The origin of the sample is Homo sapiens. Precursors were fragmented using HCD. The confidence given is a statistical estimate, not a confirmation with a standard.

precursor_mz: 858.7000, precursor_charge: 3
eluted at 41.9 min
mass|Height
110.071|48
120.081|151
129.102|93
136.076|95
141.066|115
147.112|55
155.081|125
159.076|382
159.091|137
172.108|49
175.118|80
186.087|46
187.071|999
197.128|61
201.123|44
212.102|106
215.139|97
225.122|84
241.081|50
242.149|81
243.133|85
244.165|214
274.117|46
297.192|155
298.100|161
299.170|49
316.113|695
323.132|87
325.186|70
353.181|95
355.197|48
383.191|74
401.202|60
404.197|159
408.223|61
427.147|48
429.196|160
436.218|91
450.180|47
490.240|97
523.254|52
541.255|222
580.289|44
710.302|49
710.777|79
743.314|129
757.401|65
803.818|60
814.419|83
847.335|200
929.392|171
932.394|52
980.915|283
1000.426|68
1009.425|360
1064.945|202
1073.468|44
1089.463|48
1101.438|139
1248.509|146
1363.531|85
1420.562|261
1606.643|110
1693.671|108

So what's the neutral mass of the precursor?
The calculation (m/z − 1.00728) × 3 returns 2573.078 Da.

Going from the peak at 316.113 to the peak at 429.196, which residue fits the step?
The gap amounts to 113.083; the matching residue is leucine or isoleucine (L/I) at residue mass 113.084.

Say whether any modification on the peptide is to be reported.
Yes. Present: carbamidomethylation on C21.

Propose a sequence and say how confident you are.
GEELQGPGLSWGDFGDWSDHC[Carbamidomethyl]PK
Reliability: 90%
Alternative assignments: n/a

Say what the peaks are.
110.071 [immonium H], 120.081 [immonium F], 129.102 [y1-H2O], 147.112 [y1], 155.081 [internal GP], 159.076 [a2], 159.091 [immonium W], 186.087 [internal QG], 187.071 [b2], 201.123 [internal LS], 212.102 [internal GPG], 215.139 [internal EL-CO], 225.122 [internal EL-H2O], 242.149 [internal LQ], 243.133 [internal EL], 244.165 [y2], 274.117 [internal SW], 298.100 [b3-H2O], 299.170 [internal LQG], 316.113 [b3], 325.186 [internal GPGL], 355.197 [internal PGLS], 401.202 [a4], 404.197 [y3], 429.196 [b4], 541.255 [y4], 710.777 [y12^2], 743.314 [y6], 803.818 [y13^2], 847.335 [y14^2], 929.392 [y7], 932.394 [y16^2], 980.915 [y17^2], 1000.426 [y18-H2O^2], 1009.425 [y18^2], 1064.945 [y19-NH3^2], 1073.468 [y19^2], 1101.438 [y9], 1248.509 [y10], 1363.531 [y11], 1420.562 [y12], 1606.643 [y13], 1693.671 [y14]

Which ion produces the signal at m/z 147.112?
The ion at m/z 147.112 is y1, corresponding to the last residue (K), charge 1+.

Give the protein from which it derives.
Vitelline membrane outer layer protein 1 homolog (VMO1, Q7Z5L0), residues 149 to 171.

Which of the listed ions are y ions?
y1, y2, y3, y4, y6, y7, y9, y10, y11, y12, y13, y14, y16, y17, y18 and y19.

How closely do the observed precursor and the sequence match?
Calculated m/z 858.7045 implies an error of -5.3 ppm.